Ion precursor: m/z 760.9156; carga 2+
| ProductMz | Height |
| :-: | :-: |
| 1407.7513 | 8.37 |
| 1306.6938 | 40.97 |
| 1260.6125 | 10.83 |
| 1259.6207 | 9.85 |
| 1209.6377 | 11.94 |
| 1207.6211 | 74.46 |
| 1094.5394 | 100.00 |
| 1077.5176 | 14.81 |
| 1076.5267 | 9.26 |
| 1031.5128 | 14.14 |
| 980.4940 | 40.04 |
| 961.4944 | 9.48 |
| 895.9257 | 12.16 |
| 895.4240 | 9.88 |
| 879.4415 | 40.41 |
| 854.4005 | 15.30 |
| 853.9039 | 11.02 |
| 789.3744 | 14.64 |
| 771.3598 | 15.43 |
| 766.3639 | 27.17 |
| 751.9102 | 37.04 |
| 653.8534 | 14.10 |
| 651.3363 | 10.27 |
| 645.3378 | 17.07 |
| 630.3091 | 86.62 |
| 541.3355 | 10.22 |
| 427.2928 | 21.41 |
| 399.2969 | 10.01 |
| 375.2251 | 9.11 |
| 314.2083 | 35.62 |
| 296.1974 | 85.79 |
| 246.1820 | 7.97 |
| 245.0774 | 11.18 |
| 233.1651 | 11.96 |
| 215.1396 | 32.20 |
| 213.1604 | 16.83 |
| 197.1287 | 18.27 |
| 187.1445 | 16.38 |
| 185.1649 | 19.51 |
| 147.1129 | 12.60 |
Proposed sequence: ITVLNTLDFEEVK (99%)
Molecular formula: C69H113N15O23 | Intensity explained: 75% | Bond coverage: 11 of 12 | Source protein: Protocadherin gamma-B4 (PCDHGB4, Q9UN71) | Location: 299-311 | Measured neutral mass: 1519.817 Da
Peak identities:
- y9, 1094.5394
- b3-H2O, 296.1974
- y10, 1207.6211
- y11, 1306.6938
- y7, 879.4415
- y8, 980.4940
- prec-H2O^2+, 751.9102
- b3, 314.2083
- b2, 215.1396
- y6, 766.3639
- b4, 427.2928
- internal VL-CO, 185.1649
- b2-H2O, 197.1287
- y11-NH3^2+, 645.3378
- internal VL, 213.1604
- a2, 187.1445
- y9-NH3, 1077.5176
- y11^2+, 653.8534
- y1, 147.1129
- y5, 651.3363
- b5, 541.3355
- a4, 399.2969
- y9-H2O, 1076.5267
- y3, 375.2251
- y12, 1407.7513
- y2, 246.1820

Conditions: Derived from Homo sapiens. The peptide ions were fragmented by HCD.